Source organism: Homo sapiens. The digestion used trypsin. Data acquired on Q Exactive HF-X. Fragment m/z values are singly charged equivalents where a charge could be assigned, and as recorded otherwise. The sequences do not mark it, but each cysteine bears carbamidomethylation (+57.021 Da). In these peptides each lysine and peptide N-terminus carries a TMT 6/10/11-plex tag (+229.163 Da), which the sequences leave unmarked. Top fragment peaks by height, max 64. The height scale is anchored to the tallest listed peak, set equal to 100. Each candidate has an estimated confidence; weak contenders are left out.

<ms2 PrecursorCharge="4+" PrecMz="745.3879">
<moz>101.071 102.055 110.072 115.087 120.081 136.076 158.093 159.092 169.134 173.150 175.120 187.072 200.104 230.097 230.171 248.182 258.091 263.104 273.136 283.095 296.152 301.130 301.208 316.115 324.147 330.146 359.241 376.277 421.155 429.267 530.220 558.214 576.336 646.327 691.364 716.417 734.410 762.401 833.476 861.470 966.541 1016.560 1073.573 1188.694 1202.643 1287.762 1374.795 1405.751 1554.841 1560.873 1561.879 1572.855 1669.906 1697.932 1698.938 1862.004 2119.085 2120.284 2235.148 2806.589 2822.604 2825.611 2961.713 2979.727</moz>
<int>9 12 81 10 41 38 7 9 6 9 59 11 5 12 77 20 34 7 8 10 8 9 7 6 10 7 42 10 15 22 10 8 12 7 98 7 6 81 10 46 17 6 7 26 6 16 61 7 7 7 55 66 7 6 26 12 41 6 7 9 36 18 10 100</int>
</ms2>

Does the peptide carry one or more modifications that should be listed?
Negative.

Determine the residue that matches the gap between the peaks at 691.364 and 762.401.
The gap is 71.037, which matches alanine (A), residue mass 71.037.

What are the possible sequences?
AGAFDAVPCYHWSVGGKGSVDLAR
ID confidence: confident
Alternatives: none

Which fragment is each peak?
110.072 (immonium H); 120.081 (immonium F); 136.076 (immonium Y); 158.093 (y1-NH3); 159.092 (immonium W); 175.120 (y1); 187.072 (internal DA); 230.097 (internal PC-CO); 230.171 (whole tag); 258.091 (internal PC); 263.104 (internal FD); 273.136 (internal YH-CO); 296.152 (internal HW-CO); 301.130 (internal YH); 301.208 (b1); 324.147 (internal HW); 359.241 (y3); 421.155 (internal PCY); 429.267 (b3); 558.214 (internal PCYH); 576.336 (b4); 691.364 (b5); 734.410 (a6); 762.401 (b6); 833.476 (a7); 861.470 (b7); 1188.694 (y10); 1287.762 (y11); 1374.795 (y12); 1560.873 (y13); 1697.932 (y14)

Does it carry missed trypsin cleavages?
Uncut after K17; total 1.

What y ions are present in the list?
y1, y3, y10, y11, y12, y13 and y14.

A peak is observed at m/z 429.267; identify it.
m/z 429.267 represents b3, namely the first 3 residues (AGA), charge 1+.

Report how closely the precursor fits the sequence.
Referenced to the computed m/z of 745.3891, the error is -1.7 ppm.